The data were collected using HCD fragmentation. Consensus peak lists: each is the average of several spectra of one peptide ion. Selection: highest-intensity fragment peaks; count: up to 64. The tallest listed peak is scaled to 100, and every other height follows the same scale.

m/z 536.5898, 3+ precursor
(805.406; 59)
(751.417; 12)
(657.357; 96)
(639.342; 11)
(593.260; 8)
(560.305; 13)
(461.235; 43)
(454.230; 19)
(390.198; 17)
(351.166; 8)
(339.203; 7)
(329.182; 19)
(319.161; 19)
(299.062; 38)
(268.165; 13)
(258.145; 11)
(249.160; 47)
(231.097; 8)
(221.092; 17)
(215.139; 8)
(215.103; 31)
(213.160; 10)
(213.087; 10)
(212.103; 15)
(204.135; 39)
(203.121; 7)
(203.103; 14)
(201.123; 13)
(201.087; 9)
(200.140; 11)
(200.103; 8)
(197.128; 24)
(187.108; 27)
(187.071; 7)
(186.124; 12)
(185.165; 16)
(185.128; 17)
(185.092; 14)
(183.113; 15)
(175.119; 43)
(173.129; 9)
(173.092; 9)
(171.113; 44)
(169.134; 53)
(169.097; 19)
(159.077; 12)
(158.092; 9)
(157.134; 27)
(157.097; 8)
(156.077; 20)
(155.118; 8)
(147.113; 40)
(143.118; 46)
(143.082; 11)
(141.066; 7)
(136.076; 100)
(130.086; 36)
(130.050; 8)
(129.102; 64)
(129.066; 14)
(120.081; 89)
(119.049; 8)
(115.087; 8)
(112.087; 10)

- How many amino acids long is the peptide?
  Its length is 16 residues.

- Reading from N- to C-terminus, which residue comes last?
  K = lysine.

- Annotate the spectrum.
  immonium F = 120.081, y1-H2O = 129.102, y1-NH3 = 130.086, y1 = 147.113, y2-H2O = 186.124, a2 = 187.108, y2 = 204.135, b2 = 215.103, int PVA = 268.165, y3 = 319.161, y7²⁺ = 329.182, int PVAA = 339.203, y4 = 390.198, int PVAAD = 454.230, y5 = 461.235, y6 = 560.305, b6 = 593.260, y7-H2O = 639.342, y7 = 657.357

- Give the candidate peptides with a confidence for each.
  VDSSGFQTEPVAADGK (0.99)

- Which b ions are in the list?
  b2 and b6.

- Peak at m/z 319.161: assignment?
  m/z 319.161 is identified as y3, representing the last 3 residues (DGK), charge 1+.